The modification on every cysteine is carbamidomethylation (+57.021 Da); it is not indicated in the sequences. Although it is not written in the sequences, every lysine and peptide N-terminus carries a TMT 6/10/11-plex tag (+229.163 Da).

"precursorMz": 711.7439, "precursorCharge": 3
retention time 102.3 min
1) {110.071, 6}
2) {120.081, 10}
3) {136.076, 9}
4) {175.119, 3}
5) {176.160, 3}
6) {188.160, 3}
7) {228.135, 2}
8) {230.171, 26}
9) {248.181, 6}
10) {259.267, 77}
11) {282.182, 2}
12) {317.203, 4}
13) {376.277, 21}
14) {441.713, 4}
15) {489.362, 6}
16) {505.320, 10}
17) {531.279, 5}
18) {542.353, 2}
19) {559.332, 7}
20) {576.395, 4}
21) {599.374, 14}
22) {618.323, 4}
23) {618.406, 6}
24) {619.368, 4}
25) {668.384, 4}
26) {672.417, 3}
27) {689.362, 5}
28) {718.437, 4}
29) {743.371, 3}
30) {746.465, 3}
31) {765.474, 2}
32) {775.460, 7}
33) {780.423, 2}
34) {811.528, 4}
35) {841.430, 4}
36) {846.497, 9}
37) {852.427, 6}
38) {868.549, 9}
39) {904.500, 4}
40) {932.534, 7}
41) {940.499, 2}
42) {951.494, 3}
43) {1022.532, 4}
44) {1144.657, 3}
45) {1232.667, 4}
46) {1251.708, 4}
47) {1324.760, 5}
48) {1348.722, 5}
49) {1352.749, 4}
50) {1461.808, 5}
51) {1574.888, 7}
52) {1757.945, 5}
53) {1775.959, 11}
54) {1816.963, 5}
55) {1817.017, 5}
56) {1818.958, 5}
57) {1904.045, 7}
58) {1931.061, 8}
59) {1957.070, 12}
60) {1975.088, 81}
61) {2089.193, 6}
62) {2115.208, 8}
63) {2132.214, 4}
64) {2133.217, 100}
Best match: SIEILTLTETIYEK, carrying a sodium ion in place of a proton (+21.982 Da) at an undetermined site (prob. 90%)
Species: Bacillus subtilis; Observed mass: 2132.210 Da
Peak labels: {"2133.217": "p", "230.171": "intact tag", "376.277": "y_1", "505.320": "y_2", "136.076": "imm Y", "1574.888": "y_11", "559.332": "b_3", "1817.017": "y_13", "1348.722": "y_9", "1757.945": "b_13", "1324.760": "a_10", "1461.808": "y_10", "1251.708": "b_9", "317.203": "b_1", "1352.749": "b_10", "668.384": "y_3", "672.417": "b_4"}

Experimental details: The sample was obtained from Bacillus subtilis PY79. The proteins had been digested by trypsin. The experiment used Orbitrap Fusion as its mass spectrometer.